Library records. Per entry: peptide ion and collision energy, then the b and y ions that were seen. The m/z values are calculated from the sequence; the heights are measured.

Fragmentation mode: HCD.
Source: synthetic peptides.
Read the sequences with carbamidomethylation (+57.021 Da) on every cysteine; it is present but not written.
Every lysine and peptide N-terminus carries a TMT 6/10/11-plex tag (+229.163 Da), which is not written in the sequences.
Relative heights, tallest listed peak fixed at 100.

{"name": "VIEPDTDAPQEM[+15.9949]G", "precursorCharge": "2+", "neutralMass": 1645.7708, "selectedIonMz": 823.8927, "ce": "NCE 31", "ions": [[223.075, 25, "y2"], [329.239, 19, "b1"], [352.117, 18, "y3"], [442.323, 19, "b2"], [480.176, 4, "y4"], [571.365, 73, "b3"], [577.229, 82, "y5"], [648.266, 7, "y6"], [668.418, 2, "b4"], [783.445, 21, "b5"], [884.493, 5, "b6"], [999.520, 84, "b7"], [1070.557, 100, "b8"], [1295.668, 9, "b10"]]}

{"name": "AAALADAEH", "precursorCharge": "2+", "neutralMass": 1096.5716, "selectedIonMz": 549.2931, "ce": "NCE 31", "ions": [[156.077, 100, "y1"], [285.119, 4, "y2"], [301.207, 1, "b1"], [356.156, 3, "y3"], [372.244, 1, "b2"], [443.282, 3, "b3"], [471.183, 1, "y4"], [556.366, 5, "b4"], [627.403, 3, "b5"], [742.430, 12, "b6"], [813.467, 8, "b7"], [942.509, 20, "b8"]]}

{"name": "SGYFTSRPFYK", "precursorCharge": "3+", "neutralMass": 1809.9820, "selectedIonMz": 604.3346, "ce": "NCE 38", "ions": [[317.202, 12, "b1"], [374.224, 11, "b2"], [376.276, 46, "y1"], [392.234, 14, "y4++"], [470.284, 4, "y5++"], [513.800, 7, "y6++"], [514.772, 56, "b7++"], [537.287, 49, "b3"], [539.339, 48, "y2"], [564.324, 5, "y7++"], [636.832, 3, "b9++"], [637.858, 9, "y8++"], [684.355, 37, "b4"], [686.407, 27, "y3"], [718.364, 5, "b10++"], [719.390, 7, "y9++"], [747.901, 16, "y10++"], [783.460, 100, "y4"], [785.403, 19, "b5"], [872.435, 9, "b6"]]}

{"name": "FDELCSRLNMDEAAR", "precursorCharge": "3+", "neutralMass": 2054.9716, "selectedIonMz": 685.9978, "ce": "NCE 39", "ions": [[175.119, 100, "y1"], [246.156, 8, "y2"], [317.193, 38, "y3"], [377.239, 11, "b1"], [446.236, 79, "y4"], [492.266, 44, "b2"], [538.269, 2, "y9++"], [561.263, 15, "y5"], [569.282, 9, "b7++"], [581.785, 5, "y10++"], [621.308, 50, "b3"], [625.824, 3, "b8++"], [661.801, 3, "y11++"], [682.845, 12, "b9++"], [692.303, 13, "y6"], [718.343, 15, "y12++"], [734.392, 33, "b4"], [748.365, 5, "b10++"], [782.864, 25, "y13++"], [805.879, 60, "b11++"], [840.377, 5, "y14++"], [870.400, 26, "b12++"], [894.423, 8, "b5"], [905.919, 14, "b13++"], [919.430, 19, "y8"], [981.455, 3, "b6"]]}

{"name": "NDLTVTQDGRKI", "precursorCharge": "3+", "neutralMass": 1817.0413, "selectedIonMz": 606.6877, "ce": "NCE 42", "ions": [[132.102, 2, "y1"], [344.213, 20, "b1"], [351.745, 100, "y4++"], [459.240, 90, "b2"], [489.360, 29, "y2"], [523.811, 5, "y7++"], [572.324, 40, "b3"], [623.869, 7, "y9++"], [665.352, 5, "b10++"], [673.372, 58, "b4"], [680.411, 13, "y10++"], [702.482, 12, "y4"], [772.440, 22, "b5"], [873.488, 10, "b6"], [1046.616, 8, "y7"], [1116.573, 8, "b8"], [1145.684, 3, "y8"], [1246.732, 7, "y9"]]}

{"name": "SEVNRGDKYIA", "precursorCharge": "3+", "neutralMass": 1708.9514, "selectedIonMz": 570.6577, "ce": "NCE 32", "ions": [[203.139, 7, "y2"], [317.202, 6, "b1"], [366.202, 1, "y3"], [408.232, 28, "b5++"], [436.743, 3, "b6++"], [446.245, 34, "b2"], [494.256, 100, "b7++"], [526.309, 11, "y7++"], [545.313, 17, "b3"], [583.330, 3, "y8++"], [632.864, 27, "y9++"], [659.356, 6, "b4"], [697.385, 6, "y10++"], [723.460, 25, "y4"], [754.417, 2, "b9++"], [838.487, 3, "y5"], [895.509, 12, "y6"]]}

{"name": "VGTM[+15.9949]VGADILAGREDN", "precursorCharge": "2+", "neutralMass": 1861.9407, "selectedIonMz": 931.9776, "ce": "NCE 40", "ions": [[133.061, 8, "y1"], [248.088, 4, "y2"], [329.239, 100, "b1"], [377.130, 4, "y3"], [386.260, 48, "b2"], [487.308, 65, "b3"], [533.231, 6, "y4"], [590.253, 15, "y5"], [634.343, 20, "b4"], [661.290, 18, "y6"], [733.412, 5, "b5"], [774.374, 13, "y7"], [790.433, 4, "b6"], [887.458, 88, "y8"], [976.497, 18, "b8"], [1002.485, 7, "y9"], [1073.522, 6, "y10"], [1089.581, 4, "b9"], [1130.544, 14, "y11"], [1229.612, 8, "y12"]]}

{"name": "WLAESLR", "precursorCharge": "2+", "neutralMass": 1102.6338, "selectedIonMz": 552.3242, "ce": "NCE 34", "ions": [[175.119, 100, "y1"], [288.203, 6, "y2"], [375.235, 60, "y3"], [416.250, 45, "b1"], [504.278, 6, "y4"], [529.334, 42, "b2"], [575.315, 27, "y5"], [600.371, 40, "b3"], [688.399, 53, "y6"], [729.413, 84, "b4"], [816.445, 79, "b5"], [929.529, 23, "b6"]]}

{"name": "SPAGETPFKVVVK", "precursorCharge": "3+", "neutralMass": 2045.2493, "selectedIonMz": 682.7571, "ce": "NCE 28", "ions": [[317.202, 70, "b1"], [376.276, 41, "y1"], [475.344, 31, "y2"], [485.292, 7, "b3"], [515.873, 13, "y5++"], [542.314, 6, "b4"], [574.413, 35, "y3"], [637.934, 48, "y7++"], [671.356, 24, "b5"], [673.481, 24, "y4"], [687.395, 42, "b9++"], [688.458, 28, "y8++"], [736.929, 33, "b10++"], [752.979, 3, "y9++"], [772.404, 22, "b6"], [781.490, 16, "y10++"], [786.464, 30, "b11++"], [817.008, 8, "y11++"], [835.998, 15, "b12++"], [865.534, 100, "y12++"], [1016.525, 5, "b8"], [1030.739, 6, "y5"], [1177.807, 4, "y6"], [1274.860, 12, "y7"], [1571.920, 2, "b11"]]}

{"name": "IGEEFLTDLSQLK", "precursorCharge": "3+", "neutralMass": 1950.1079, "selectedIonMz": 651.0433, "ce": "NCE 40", "ions": [[343.254, 11, "b1"], [376.276, 89, "y1"], [400.276, 6, "b2"], [489.360, 68, "y2"], [529.318, 23, "b3"], [617.418, 23, "y3"], [658.361, 96, "b4"], [704.450, 42, "y4"], [805.429, 100, "b5"], [817.534, 8, "y5"], [918.513, 22, "b6"], [932.561, 5, "y6"], [1019.561, 5, "b7"], [1033.609, 3, "y7"], [1134.588, 40, "b8"]]}